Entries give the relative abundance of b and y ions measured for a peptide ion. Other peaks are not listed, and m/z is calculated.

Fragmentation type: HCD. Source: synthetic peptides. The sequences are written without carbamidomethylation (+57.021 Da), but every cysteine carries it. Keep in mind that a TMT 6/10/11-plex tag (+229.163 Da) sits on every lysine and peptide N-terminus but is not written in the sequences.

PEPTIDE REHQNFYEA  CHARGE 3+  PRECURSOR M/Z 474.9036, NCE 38
326.690 60 b3++
386.271 20 b1
390.719 140 b4++
447.741 999 b5++
515.314 20 b2
521.275 370 b6++
602.807 80 b7++
652.373 20 b3
667.328 30 b8++
894.474 30 b5

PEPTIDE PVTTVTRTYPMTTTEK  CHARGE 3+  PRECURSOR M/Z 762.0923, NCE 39
376.276 999 y1
426.291 300 b2
492.806 130 b7++
505.318 200 y2
527.339 160 b3
543.329 140 b8++
606.366 270 y3
624.861 100 b9++
628.387 240 b4
673.388 60 b10++
707.414 250 y4
727.455 260 b5
808.461 250 y5
828.503 160 b6
879.469 80 y13++
929.993 120 y14++
939.502 100 y6
979.527 90 y15++
1036.555 400 y7

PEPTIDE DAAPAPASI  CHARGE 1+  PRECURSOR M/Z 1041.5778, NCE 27
219.134 10 y2
345.197 100 b1
387.224 290 y4
416.234 180 b2
458.261 20 y5
487.271 999 b3
555.314 350 y6
584.324 110 b4
626.351 80 y7
655.361 869 b5
697.388 20 y8
752.414 20 b6
823.451 170 b7
910.483 120 b8

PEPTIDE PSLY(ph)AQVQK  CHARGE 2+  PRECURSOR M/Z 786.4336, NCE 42
327.223 60 b1
376.276 999 y1
414.255 809 b2
504.334 769 y2
527.339 559 b3
603.403 460 y3
731.461 260 y4
770.369 360 b4
802.498 320 y5
841.406 230 b5
969.464 370 b6
1045.528 80 y6
1068.533 120 b7
1158.612 30 y7
1196.591 70 b8

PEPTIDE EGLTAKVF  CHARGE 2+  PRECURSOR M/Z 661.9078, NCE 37
166.086 20 y1
359.213 430 b1
416.234 280 b2
529.318 450 b3
529.834 999 b6++
579.368 490 b7++
622.413 270 y3
630.366 420 b4
693.450 290 y4
701.403 380 b5
794.497 340 y5
907.581 70 y6
964.603 480 y7